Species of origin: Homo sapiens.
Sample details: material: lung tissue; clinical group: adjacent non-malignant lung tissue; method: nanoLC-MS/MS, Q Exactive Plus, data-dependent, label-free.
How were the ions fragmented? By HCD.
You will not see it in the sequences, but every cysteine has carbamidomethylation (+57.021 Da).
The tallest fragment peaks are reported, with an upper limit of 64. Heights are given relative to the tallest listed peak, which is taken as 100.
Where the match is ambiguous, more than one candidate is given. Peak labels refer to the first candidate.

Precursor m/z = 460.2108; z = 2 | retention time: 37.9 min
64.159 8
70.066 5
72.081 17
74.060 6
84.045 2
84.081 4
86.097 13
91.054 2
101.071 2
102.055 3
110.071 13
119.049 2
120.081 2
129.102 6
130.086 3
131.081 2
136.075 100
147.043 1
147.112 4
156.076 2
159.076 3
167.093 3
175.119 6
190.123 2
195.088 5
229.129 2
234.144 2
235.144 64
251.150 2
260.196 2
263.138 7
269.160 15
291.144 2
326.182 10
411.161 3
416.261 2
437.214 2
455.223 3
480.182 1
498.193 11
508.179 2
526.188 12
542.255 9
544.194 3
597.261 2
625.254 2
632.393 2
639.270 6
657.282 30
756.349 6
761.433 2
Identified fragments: immonium V 72.081 | immonium E-H2O 84.045 | immonium L/I 86.097 | immonium E 102.055 | immonium H 110.071 | immonium Y 136.075 | internal GH-CO 167.093 | internal GH 195.088 | a2+ 235.144 | y2-H2O+ 251.150 | b2+ 263.138 | y2+ 269.160 | y3+ 326.182 | internal SEGH 411.161 | y4-H2O+ 437.214 | y4+ 455.223 | y5+ 542.255 | y6-H2O+ 639.270 | y6+ 657.282 | y7+ 756.349
Candidate peptides:
  YVDSEGHL - confident, 99%
Mods: none
Formula: C40H58N10O15
Bond coverage: 6 of 7
From protein: Caveolin-1 (CAV1, Q03135)
Residues: 6-13
Species: Homo sapiens
Precursor neutral mass: 918.407 Da
Residues whose order the peaks leave open: H7-L8